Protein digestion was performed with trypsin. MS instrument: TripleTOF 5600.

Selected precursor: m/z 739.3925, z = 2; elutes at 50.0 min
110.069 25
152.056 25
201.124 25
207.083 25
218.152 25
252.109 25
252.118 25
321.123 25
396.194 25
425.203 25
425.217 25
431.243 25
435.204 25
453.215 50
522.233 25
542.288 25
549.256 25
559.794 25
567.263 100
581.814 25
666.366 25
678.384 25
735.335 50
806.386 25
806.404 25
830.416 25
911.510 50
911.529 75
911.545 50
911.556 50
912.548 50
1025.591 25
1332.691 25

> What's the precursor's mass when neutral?
Subtract 1.00728 from the m/z and multiply the result by 2: 1476.770 Da.

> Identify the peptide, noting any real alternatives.
DLSHNPAALQAAAAK 0.99

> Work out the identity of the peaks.
110.069 [imm. H]; 201.124 [a2]; 218.152 [y2]; 252.109 [HN internal]; 425.217 [a4]; 435.204 [b4-H2O]; 453.215 [b4]; 542.288 [y6-NH3]; 549.256 [b5-H2O]; 559.794 [b11 2+]; 567.263 [b5]; 581.814 [y12 2+]; 735.335 [b7]; 806.386 [b8]; 911.529 [y10]; 1025.591 [y11]

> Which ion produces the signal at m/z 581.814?
At m/z 581.814: y12 2+, corresponding to the last 12 residues (HNPAALQAAAAK), charge 2+.

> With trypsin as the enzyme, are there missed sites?
No missed sites.